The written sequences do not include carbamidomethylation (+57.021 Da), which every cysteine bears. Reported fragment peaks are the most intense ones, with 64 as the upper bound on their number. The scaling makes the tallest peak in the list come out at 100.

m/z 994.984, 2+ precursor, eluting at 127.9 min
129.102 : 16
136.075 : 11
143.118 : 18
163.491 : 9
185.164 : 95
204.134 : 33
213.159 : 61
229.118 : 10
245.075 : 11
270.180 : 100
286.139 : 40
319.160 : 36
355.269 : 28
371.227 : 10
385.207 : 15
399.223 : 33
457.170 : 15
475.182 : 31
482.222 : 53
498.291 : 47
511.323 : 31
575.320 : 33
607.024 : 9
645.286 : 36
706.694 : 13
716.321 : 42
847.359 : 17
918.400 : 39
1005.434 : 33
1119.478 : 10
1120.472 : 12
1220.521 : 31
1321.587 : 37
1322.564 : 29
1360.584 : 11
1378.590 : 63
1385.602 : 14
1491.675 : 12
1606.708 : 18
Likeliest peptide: VIGIDLGTTNSAMAYYDGK
Probability: 99%
Competing matches: none
Modified residues: none
Theoretical neutral mass: 1987.9561 Da
Cleavages seen: 15 of 18
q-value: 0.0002
Protein match: Chaperone protein DnaK (dnaK, B9L8Z0)
Position in protein: 4-22
Residues whose order the peaks leave open: V1-I2, G7-T8, G18-K19
Marked peaks: 204.134 y2; 319.160 y3; 482.222 y4; 645.286 y5; 716.321 y6; 847.359 y7; 918.400 y8; 1005.434 y9; 1119.478 y10; 1220.521 y11; 1378.590 y13; 1491.675 y14; 1606.708 y15; 213.159 b2; 270.180 b3; 498.291 b5; 129.102 y1-H2O; 1360.584 y13-H2O; 185.164 a2; 229.118 internal ID; 286.139 internal GID; 399.223 internal IGID; 136.075 imm. Y; 1120.472 y10 13C

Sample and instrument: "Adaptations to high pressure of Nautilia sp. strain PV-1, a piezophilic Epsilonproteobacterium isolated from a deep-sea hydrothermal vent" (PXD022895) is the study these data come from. Taxon: Nautilia sp. PV-1. Experimental condition: strain: PV-1; material: cells; genome: NZ_CP026530. The protein sample was treated with trypsin for digestion. Spectra from Q Exactive HF.